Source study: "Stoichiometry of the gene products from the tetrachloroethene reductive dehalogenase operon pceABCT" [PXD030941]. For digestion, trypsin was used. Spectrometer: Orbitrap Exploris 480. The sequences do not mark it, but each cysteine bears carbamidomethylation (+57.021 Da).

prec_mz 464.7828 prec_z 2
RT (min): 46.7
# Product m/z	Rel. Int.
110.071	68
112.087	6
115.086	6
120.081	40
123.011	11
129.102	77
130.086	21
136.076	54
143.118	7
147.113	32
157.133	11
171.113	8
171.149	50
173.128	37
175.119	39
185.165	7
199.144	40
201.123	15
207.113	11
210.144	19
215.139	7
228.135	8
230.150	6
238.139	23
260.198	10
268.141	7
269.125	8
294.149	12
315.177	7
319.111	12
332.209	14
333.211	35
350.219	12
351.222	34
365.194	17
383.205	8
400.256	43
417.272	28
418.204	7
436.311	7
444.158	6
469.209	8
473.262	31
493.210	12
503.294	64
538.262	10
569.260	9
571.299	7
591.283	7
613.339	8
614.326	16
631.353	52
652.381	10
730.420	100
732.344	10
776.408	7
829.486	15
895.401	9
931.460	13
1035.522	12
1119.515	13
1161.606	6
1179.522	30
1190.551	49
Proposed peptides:
1) VVVQGITGR, firm, 99%
Elemental formula: C40H73N13O12
Backbone bonds with an ion: 5 of 8
Observed mass: 927.551 Da
Peak labels: 112.087 Imm-R-NH3, 171.149 a2, 175.119 y1, 199.144 b2, 315.177 y3-H2O, 503.294 y5, 613.339 y6-H2O, 614.326 y6-NH3, 631.353 y6, 730.420 y7, 829.486 y8